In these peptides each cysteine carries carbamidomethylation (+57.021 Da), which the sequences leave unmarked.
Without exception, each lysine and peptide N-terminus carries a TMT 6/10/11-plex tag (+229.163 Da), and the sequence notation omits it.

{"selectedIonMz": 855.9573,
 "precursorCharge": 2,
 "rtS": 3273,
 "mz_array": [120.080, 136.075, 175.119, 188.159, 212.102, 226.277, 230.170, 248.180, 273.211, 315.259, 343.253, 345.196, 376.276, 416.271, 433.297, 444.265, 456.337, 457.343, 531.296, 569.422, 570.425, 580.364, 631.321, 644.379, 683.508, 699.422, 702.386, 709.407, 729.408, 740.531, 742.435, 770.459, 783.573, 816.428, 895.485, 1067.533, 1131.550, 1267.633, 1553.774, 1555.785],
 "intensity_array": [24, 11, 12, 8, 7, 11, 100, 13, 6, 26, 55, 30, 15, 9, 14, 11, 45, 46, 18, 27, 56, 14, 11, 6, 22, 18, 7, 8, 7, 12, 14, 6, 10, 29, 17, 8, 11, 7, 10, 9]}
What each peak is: 120.080 [imm. F] | 230.170 [cleaved tag] | 345.196 [b1] | 376.276 [y1] | 416.271 [a2] | 433.297 [y2] | 444.265 [b2] | 531.296 [b3] | 580.364 [y3] | 644.379 [b4] | 709.407 [y4] | 816.428 [b6] | 895.485 [y5] | 1067.533 [y7] | 1131.550 [b8]
Peptide: DVSLGDWEFGK [99%]
Modified residues: only the fixed ones | Formula: C73[13C]8H121N15[15N]2O23 | Calculated mass: 1709.9030 Da | Precursor error: -1.7 ppm | Backbone bonds with an ion: 9 of 10 | Source protein: 182 kDa tankyrase-1-binding protein (TNKS1BP1, Q9C0C2) | Protein positions: 880-890 | Taxon: Homo sapiens | Order not shown by the fragments: G5-D6

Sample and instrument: The specimen is from Homo sapiens. The digesting enzyme was trypsin. The measurements used Orbitrap Fusion as the mass spectrometer and HCD for fragmentation.